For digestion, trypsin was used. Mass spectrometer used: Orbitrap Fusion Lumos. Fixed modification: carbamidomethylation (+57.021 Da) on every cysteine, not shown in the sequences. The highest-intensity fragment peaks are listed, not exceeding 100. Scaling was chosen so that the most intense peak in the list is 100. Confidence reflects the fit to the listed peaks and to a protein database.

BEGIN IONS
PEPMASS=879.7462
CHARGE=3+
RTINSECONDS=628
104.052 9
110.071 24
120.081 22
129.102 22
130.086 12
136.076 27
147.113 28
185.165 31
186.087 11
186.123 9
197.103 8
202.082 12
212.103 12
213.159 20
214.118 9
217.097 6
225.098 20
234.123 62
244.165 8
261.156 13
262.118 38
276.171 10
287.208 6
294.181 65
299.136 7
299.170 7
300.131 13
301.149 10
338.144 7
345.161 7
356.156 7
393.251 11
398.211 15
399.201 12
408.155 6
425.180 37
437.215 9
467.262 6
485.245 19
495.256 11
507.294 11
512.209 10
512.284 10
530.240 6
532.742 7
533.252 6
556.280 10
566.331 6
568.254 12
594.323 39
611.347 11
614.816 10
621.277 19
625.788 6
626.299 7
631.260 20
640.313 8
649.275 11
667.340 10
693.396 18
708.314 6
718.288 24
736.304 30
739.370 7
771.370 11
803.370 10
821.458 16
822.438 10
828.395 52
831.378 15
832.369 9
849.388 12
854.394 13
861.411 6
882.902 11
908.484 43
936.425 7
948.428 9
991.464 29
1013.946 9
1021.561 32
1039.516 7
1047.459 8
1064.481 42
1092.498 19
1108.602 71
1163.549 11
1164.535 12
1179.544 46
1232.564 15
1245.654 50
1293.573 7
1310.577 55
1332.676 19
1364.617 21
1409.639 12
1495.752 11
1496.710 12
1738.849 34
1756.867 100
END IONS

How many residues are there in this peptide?
It contains 25 residues.

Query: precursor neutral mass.
Mass (neutral) 2636.217 Da, computed as (m/z − 1.00728) × 3.

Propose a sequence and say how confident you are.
{"VLGQNVMMGPNSVMSTYGSQASHNK": "99%"}

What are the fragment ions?
147.113	y1
261.156	y2
398.211	y3
485.245	y4
556.280	y5
771.370	y7
828.395	y8
991.464	y9
1092.498	y10
1179.544	y11
1310.577	y12
1409.639	y13
854.394	y16++
882.902	y17++
948.428	y18++
1013.946	y19++
213.159	b2
512.284	b5
611.347	b6
129.102	y1-H2O
130.086	y1-NH3
234.123	y4-H2O++
1293.573	y12-NH3
495.256	b5-NH3
594.323	b6-NH3
185.165	a2
299.136	internal PNS
299.170	internal LGQ
300.131	internal GQN
301.149	internal NSV
345.161	internal NVM
356.156	internal GPNS
399.201	internal GQNV
104.052	M immonium
110.071	H immonium
136.076	Y immonium
Probably co-isolated: NFYSHSLSGAVSNVFK, 2+, precursor 878.94. Ions: b2 262.118, y2 294.181, y3 393.251, b3 425.180, y4 507.294, b4 512.209, b5 649.275, y6 693.396, b6 736.304, b7 849.388, y9 908.484, b8 936.425, y10 1021.561, b10 1064.481, y11 1108.602, b11 1163.549, y12 1245.654, b13 1364.617, y14 1495.752